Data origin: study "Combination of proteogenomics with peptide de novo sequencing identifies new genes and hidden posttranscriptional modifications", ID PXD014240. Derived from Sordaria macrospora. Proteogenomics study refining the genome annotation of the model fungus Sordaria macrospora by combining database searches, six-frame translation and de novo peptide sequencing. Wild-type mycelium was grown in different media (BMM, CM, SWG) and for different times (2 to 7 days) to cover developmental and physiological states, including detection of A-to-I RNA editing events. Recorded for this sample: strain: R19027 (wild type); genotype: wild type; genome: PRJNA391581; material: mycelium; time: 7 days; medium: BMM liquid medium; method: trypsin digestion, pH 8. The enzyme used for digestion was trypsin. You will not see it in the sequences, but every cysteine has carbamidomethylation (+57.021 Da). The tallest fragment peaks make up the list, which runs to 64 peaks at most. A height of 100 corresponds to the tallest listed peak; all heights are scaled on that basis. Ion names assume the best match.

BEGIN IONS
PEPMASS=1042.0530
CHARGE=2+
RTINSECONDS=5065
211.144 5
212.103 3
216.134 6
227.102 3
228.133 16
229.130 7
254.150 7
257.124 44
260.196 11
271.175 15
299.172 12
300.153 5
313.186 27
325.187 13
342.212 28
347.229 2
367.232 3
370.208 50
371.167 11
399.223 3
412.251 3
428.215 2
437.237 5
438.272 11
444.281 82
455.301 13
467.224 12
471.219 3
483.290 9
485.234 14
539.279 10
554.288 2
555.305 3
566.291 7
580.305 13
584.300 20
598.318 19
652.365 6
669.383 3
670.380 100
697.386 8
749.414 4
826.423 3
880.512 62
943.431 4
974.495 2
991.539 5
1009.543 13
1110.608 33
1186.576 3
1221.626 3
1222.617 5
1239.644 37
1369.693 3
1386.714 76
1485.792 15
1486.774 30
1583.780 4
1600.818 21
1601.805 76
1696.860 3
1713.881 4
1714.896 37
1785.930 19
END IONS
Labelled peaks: 211.144: int(PL), 216.134: int(SK), 227.102: int(EP), 228.133: b3, 257.124: int(GGAA), 260.196: y2, 271.175: a4, 299.172: b4, 300.153: int(ALD), 313.186: int(PSK), 342.212: a5, 347.229: y3, 370.208: b5, 399.223: int(ALDV), 437.237: int(EPLP), 444.281: y4, 483.290: b6, 539.279: int(PEPSK), 580.305: b7-H2O, 598.318: b7, 652.365: y6-H2O, 670.380: y6, 697.386: b8, 880.512: y8, 991.539: y9-H2O, 1009.543: y9, 1110.608: y10, 1221.626: y11-H2O, 1222.617: y11-NH3, 1239.644: y11, 1369.693: y12-NH3, 1386.714: y12, 1485.792: y13, 1583.780: y14-NH3, 1600.818: y14, 1696.860: y15-NH3, 1713.881: y15
Possible peptides:
* IGGAALDVFETEPLPEPSKL: secure
Chemical formula: C95H151N21O31; Error: +1.4 ppm; Share of listed intensity explained: 71%; Backbone bonds with an ion: 14 of 19; Organism: Sordaria macrospora; Precursor neutral mass: 2082.091 Da; Residues whose order the peaks leave open: I1-G3, P13-L14, P15-E16, K19-L20